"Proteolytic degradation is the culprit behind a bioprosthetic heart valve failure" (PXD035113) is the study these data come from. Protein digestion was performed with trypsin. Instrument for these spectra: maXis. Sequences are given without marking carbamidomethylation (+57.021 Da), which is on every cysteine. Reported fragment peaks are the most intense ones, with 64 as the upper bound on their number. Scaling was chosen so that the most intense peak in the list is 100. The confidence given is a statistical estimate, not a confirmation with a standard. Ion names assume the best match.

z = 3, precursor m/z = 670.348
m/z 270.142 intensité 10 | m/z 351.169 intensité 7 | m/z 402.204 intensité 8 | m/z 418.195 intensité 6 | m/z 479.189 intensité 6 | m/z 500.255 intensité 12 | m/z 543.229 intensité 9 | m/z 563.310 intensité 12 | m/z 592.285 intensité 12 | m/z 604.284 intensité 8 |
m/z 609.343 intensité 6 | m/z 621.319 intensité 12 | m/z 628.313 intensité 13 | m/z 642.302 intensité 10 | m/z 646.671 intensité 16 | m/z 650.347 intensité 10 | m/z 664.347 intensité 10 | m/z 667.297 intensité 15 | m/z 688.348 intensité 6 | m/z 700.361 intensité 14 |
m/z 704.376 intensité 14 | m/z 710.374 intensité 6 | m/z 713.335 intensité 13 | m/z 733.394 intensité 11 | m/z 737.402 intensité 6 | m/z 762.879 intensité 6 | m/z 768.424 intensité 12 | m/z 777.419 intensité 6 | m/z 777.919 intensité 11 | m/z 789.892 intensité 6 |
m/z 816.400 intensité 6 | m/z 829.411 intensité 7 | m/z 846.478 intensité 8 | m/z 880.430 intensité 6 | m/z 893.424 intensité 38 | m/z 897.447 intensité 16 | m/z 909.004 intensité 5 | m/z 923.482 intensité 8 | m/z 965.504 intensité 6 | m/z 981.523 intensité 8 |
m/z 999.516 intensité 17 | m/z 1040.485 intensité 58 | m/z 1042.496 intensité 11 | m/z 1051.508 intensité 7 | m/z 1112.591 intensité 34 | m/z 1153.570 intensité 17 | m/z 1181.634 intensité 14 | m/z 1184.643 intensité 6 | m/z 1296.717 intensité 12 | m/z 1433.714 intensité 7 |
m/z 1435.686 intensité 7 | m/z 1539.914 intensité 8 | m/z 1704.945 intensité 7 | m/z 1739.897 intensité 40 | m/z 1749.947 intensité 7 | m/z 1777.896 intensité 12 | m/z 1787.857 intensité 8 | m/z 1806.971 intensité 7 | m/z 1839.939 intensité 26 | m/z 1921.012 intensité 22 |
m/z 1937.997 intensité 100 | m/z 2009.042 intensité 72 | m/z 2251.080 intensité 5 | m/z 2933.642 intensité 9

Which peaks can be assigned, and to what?
y5+: 563.310
y6+: 700.361
y7+: 829.411
y9+: 999.516
y9++: 500.255
y10+: 1112.591
y12+: 1296.717
y14++: 777.419
y15+: 1739.897
y17+: 1937.997
y17+++: 646.671
b3+: 270.142
b6+: 713.335
b8+: 897.447
y13-NH3++: 704.376
b8-NH3+: 880.430
p-H2O+++: 664.347
p+: 2009.042
y14++ 13C: 777.919

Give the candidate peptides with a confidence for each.
- APTWEQLALGLEHSETVK 99%